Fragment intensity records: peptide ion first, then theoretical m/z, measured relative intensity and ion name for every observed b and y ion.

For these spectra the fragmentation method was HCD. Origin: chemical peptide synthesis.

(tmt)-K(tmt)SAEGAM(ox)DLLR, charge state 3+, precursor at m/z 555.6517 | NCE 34
175.12 80 y1
294.22 20 b1++
373.25 20 b3++
401.29 100 y3
437.77 40 b4++
501.80 40 b6++
632.83 80 b8++

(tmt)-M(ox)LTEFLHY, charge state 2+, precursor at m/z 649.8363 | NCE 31
182.08 1 y1
319.14 100 y2
377.21 4 b1
432.22 6 y3
490.29 4 b2
559.30 16 b7++
579.29 4 y4
591.34 5 b3
708.34 1 y5
720.38 34 b4
867.45 58 b5
980.53 62 b6

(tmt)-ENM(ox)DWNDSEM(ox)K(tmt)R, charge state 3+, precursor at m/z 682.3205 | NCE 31
175.12 11 y1
340.21 11 y3++
359.21 11 b1
448.25 100 y5++
655.82 67 y8++
735.32 33 b4
1150.47 22 b7

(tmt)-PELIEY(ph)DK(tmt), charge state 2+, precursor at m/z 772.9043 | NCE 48
327.22 2 b1
376.28 47 y1
456.27 100 b2
491.30 8 y2
569.35 39 b3
682.43 11 b4
734.33 3 y3
811.48 11 b5
863.37 2 y4
976.46 2 y5
1089.54 4 y6
1169.53 1 b7

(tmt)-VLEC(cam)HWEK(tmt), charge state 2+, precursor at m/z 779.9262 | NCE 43
329.24 100 b1
376.28 72 y1
442.32 53 b2
505.32 50 y2
571.37 66 b3
691.40 59 y3
731.40 50 b4
828.46 15 y4
868.45 29 b5
988.49 9 y5
1054.53 7 b6
1117.53 3 y6
1183.58 7 b7
1230.61 6 y7

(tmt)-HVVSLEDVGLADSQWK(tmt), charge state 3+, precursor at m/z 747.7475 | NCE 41
283.19 7 b3++
326.70 17 b4++
367.23 42 b1
376.28 100 y1
383.24 4 b5++
447.77 9 b6++
466.30 44 b2
505.28 34 b7++
562.36 48 y2
565.37 49 b3
583.32 3 b9++
652.40 28 b4
675.38 3 b11++
690.41 8 y3
765.48 10 b5
777.45 18 y4
892.47 14 y5
894.52 10 b6
963.51 12 y6
1009.55 33 b7
1108.62 3 b8
1133.62 3 y8
1165.64 10 b9

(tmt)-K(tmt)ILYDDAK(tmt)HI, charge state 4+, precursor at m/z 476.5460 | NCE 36
132.10 2 y1
269.16 21 y2
294.22 4 b1++
313.71 4 y3++
349.23 11 y4++
350.76 5 b2++
406.75 8 y5++
407.30 10 b3++
488.83 6 b4++
545.67 100 b8+++
546.35 63 b5++
591.36 8 b9+++
603.86 39 b6++
626.42 2 y3
639.38 7 b7++

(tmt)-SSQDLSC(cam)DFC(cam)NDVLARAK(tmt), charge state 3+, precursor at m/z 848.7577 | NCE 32
317.20 1 b1
376.28 3 y1
443.81 6 y6++
447.31 1 y2
647.32 5 b4
711.89 6 y10++
760.40 2 b5
849.42 100 y12++
892.93 1 y13++
949.48 4 y14++
1114.54 1 y17++
1122.49 4 b8
1658.66 1 b12

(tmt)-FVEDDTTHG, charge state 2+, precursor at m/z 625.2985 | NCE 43
213.10 100 y2
314.15 8 y3
377.24 60 b1
415.19 3 y4
476.31 34 b2
530.22 2 y5
605.35 24 b3
645.25 1 y6
720.38 33 b4
835.40 58 b5
936.45 9 b6
1037.50 2 b7

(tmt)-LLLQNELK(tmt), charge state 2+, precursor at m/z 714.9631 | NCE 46
343.25 100 b1
376.28 29 y1
456.34 66 b2
489.36 16 y2
569.42 21 b3
618.40 6 y3
697.48 12 b4
732.45 8 y4
811.52 7 b5
860.50 3 y5
940.57 4 b6
973.59 3 y6
1086.67 1 y7

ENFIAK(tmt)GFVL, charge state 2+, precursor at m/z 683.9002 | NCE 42
132.10 8 y1
231.17 15 y2
244.09 100 b2
391.16 25 b3
562.36 12 y8++
792.52 19 y5
863.56 38 y6
976.64 9 y7
989.56 3 b7
1123.71 2 y8

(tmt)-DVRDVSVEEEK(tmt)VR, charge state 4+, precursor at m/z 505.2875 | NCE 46
175.12 46 y1
274.19 12 y2
300.69 8 b3++
316.23 10 y3++
345.20 100 b1
358.20 27 b4++
380.75 13 y4++
407.73 3 b5++
444.27 13 b2
445.27 14 y5++
451.25 14 b6++
500.78 10 b7++
509.79 10 y6++
525.63 2 y11+++
558.65 29 y12+++
559.32 18 y7++
565.31 15 b8++
582.32 5 b11+++
602.84 18 y8++
629.83 9 b9++
652.37 7 y9++
694.35 5 b10++
709.89 6 y10++
715.39 3 b4
889.53 1 y5
1018.57 2 y6

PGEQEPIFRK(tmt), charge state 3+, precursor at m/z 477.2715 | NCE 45
155.08 97 b2
266.69 3 y2++
284.12 30 b3
340.23 9 y3++
376.28 100 y1
396.77 2 y4++
412.18 13 b4
445.29 63 y5++
509.82 5 y6++
541.23 9 b5
573.85 9 y7++
638.37 2 y8++
666.88 14 y9++
679.45 5 y3
792.53 4 y4
889.58 28 y5
1018.62 5 y6
1146.68 1 y7